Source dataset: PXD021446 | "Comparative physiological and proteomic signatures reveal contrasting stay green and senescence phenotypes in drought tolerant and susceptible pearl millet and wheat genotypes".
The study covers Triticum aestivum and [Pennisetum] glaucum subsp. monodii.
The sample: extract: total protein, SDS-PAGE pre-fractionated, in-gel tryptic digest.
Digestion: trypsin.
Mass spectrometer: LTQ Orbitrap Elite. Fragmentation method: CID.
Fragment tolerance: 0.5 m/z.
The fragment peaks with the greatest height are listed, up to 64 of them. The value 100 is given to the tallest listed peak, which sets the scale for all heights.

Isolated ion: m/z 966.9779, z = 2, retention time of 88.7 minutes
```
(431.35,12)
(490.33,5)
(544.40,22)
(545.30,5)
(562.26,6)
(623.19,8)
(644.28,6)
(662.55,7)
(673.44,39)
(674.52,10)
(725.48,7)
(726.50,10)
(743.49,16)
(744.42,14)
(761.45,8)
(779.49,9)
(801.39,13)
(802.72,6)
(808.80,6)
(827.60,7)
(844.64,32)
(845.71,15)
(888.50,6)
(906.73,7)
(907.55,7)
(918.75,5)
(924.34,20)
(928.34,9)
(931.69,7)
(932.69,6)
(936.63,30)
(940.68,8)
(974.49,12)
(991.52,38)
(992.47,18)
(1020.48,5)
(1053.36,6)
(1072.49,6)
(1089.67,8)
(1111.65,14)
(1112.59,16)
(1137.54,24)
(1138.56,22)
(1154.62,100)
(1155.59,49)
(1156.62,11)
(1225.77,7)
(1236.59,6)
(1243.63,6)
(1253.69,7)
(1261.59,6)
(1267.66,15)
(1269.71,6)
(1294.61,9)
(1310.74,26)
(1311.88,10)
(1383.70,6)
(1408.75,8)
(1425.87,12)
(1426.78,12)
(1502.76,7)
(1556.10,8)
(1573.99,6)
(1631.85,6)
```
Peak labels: y3 at 431.35; b5-H2O at 490.33; y4 at 544.40; y4 M+1 at 545.30; y5 at 673.44; y5 M+1 at 674.52; b8-H2O at 761.45; b8 at 779.49; y6-NH3 at 827.60; y6 at 844.64; y6 M+1 at 845.71; y15-H2O 2+ at 907.55; y7-NH3 at 974.49; y7 at 991.52; y7 M+1 at 992.47; b10-NH3 at 1072.49; b10 at 1089.67; y8-NH3 at 1137.54; y8-NH3 M+1 at 1138.56; y8 at 1154.62; y8 M+1 at 1155.59; b11-NH3 at 1243.63; y9 at 1253.69; y10 at 1310.74; y10 M+1 at 1311.88; y11-NH3 at 1408.75; y11 at 1425.87; y11 M+1 at 1426.78; b13 at 1502.76
ID: TSTAFDGVYFK[+43.0058]ELQQR
Chance of being right: 0.90
Modifications: carbamylation on K11 | Formula: C86H129N23O28 | Theoretical neutral mass: 1931.9377 Da | Mass error: +1.8 ppm | Matched intensity: 62% | Bonds covered: 9 of 15